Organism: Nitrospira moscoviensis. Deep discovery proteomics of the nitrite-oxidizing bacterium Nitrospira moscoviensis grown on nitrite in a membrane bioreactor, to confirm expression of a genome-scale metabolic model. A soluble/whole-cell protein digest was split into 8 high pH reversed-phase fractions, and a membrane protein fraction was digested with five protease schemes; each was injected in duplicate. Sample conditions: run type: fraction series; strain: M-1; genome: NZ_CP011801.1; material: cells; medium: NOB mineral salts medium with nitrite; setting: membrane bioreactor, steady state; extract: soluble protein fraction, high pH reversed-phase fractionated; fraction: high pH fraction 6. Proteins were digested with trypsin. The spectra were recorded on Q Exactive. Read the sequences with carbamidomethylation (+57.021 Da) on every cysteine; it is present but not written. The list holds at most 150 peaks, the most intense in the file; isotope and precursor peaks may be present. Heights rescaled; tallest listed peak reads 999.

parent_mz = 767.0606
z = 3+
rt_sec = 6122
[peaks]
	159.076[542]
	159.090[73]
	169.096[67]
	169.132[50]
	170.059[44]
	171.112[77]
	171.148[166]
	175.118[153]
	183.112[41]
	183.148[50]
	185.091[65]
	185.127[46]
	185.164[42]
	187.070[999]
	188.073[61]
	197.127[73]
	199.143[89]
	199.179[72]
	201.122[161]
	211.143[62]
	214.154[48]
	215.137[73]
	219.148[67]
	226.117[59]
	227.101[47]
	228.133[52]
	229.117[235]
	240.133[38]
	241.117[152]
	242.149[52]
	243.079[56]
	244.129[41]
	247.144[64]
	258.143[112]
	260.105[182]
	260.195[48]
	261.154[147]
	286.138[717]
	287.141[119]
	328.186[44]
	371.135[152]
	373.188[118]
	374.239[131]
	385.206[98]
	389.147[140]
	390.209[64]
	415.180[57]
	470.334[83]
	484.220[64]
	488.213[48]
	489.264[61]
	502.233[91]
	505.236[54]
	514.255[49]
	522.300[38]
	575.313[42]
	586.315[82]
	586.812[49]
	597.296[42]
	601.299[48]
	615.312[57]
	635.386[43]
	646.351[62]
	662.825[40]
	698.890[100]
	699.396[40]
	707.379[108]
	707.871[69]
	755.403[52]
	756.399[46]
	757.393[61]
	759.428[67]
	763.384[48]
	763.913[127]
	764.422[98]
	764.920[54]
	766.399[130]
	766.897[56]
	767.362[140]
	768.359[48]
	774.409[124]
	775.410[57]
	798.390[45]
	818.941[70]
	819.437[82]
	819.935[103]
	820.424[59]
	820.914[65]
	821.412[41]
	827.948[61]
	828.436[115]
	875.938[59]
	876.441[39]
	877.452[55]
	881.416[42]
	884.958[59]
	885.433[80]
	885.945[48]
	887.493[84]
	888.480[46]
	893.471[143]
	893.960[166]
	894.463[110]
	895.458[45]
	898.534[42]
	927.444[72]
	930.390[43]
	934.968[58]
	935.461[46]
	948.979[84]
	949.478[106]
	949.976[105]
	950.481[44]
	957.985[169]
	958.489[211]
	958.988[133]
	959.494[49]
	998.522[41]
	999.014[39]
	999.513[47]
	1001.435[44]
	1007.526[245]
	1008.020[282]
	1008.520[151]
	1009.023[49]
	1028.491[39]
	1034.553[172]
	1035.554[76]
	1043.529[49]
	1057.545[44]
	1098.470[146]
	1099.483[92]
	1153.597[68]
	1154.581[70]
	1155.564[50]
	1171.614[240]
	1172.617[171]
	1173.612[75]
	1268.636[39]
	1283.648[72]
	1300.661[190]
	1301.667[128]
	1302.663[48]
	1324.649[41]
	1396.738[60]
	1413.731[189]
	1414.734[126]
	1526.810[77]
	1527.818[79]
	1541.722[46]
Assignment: DAVVEMQLLEHFIREDLNK
Confidence: confident
Elemental formula: C101H163N27O32S
Monoisotopic mass: 2298.1678 Da
Precursor error: -3.4 ppm
Matched intensity: 67%
Bonds covered: 15 of 18
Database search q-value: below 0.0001
From protein: Glutamine--tRNA ligase (glnS, A0A0K2GIC4)
Residues: 323-341
Taxon: Nitrospira moscoviensis
Residues the ladder does not order: D1-A2, R14-E15, N18-K19
Ions assigned: 159.08 [a2] | 171.11 [internal AV] | 171.15 [internal VV-CO] | 187.07 [b2] | 188.07 [b2 M+1] | 199.14 [internal VV] | 201.12 [internal VE-CO] | 214.15 [internal QL-CO] | 228.13 [internal LN] | 229.12 [internal VE] | 242.15 [internal QL] | 244.13 [y2-NH3] | 258.14 [a3] | 260.11 [internal MQ] | 261.15 [y2] | 286.14 [b3] | 287.14 [b3 M+1] | 328.19 [internal VVE] | 371.14 [internal EMQ-H2O] | 373.19 [internal MQL] | 374.24 [y3] | 385.21 [b4] | 389.15 [internal EMQ] | 488.21 [internal VEMQ] | 489.26 [y4] | 502.23 [internal EMQL] | 514.26 [b5] | 586.32 [y9(2+)] | 586.81 [y9(2+) M+1] | 707.38 [y11(2+)] | 755.40 [y12-NH3(2+)] | 757.39 [y6-NH3] | 763.38 [b13(2+)] | 763.91 [y12(2+)] | 764.42 [y12(2+) M+1] | 764.92 [y12(2+) M+2] | 774.41 [y6] | 775.41 [y6 M+1] | 818.94 [y13-H2O(2+)] | 819.44 [y13-NH3(2+)] | 819.94 [y13-NH3(2+) M+1] | 827.95 [y13(2+)] | 884.96 [y14-NH3(2+)] | 887.49 [y7] | 893.47 [y14(2+)] | 948.98 [y15-H2O(2+)] | 949.48 [y15-H2O(2+) M+1] | 949.98 [y15-H2O(2+) M+2] | 950.48 [y15-H2O(2+) M+3] | 957.99 [y15(2+)] | 958.49 [y15(2+) M+1] | 958.99 [y15(2+) M+2] | 959.49 [y15(2+) M+3] | 998.52 [y16-H2O(2+)] | 1007.53 [y16(2+)] | 1008.02 [y16(2+) M+1] | 1008.52 [y16(2+) M+2] | 1009.02 [y16(2+) M+3] | 1034.55 [y8] | 1035.55 [y8 M+1] | 1153.60 [y9-H2O] | 1154.58 [y9-NH3] | 1171.61 [y9] | 1172.62 [y9 M+1] | 1173.61 [y9 M+2] | 1283.65 [y10-NH3] | 1300.66 [y10] | 1301.67 [y10 M+1] | 1302.66 [y10 M+2] | 1396.74 [y11-NH3] | 1413.73 [y11] | 1414.73 [y11 M+1] | 1526.81 [y12] | 1527.82 [y12 M+1]